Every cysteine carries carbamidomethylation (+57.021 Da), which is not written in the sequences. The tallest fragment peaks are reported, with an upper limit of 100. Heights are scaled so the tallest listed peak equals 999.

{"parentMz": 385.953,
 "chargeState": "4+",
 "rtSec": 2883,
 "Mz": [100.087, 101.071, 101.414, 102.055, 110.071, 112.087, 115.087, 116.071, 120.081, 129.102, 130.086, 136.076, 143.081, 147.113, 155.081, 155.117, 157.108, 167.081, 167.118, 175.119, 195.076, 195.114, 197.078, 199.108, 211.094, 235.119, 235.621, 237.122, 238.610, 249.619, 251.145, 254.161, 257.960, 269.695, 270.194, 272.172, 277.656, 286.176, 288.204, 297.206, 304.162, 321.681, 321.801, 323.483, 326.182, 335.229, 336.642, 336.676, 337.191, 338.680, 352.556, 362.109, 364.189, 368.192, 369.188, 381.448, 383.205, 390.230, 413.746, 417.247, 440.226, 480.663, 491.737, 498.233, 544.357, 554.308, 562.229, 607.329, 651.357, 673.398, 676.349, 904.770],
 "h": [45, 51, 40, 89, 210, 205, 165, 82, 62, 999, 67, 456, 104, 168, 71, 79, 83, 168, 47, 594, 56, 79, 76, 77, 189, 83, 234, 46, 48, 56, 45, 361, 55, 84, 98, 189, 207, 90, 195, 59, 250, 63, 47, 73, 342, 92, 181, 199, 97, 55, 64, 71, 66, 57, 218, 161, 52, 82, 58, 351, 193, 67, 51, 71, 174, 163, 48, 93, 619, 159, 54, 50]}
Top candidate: PRDETYKPHLER
Estimated confidence: high, 99%
Mods: none; Molecular formula: C67H105N21O21; Calculated mass: 1539.7794 Da; Protein's organism: Homo sapiens; Peptide ends: one end was not made by the enzyme
Assigned peaks: 102.055 [E immonium] | 110.071 [H immonium] | 112.087 [R-NH3 immonium] | 136.076 [Y immonium] | 157.108 [y1-H2O] | 175.119 [y1] | 249.619 [b4++] | 254.161 [b2] | 277.656 [y4++] | 304.162 [y2] | 326.182 [y5++] | 369.188 [b3] | 381.448 [parent-H2O++++] | 390.230 [y6++] | 417.247 [y3] | 498.233 [b4] | 554.308 [y4] | 651.357 [y5]

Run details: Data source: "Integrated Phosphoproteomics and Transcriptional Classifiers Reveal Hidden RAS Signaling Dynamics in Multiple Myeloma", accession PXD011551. Organism of origin: Homo sapiens. Sample conditions: health: multiple myeloma; strain: MM.1S; extract: phosphopeptide enrichment (Fe3+-IMAC). Digestion enzyme: trypsin. The spectra come from Q Exactive Plus, and fragmentation was by HCD.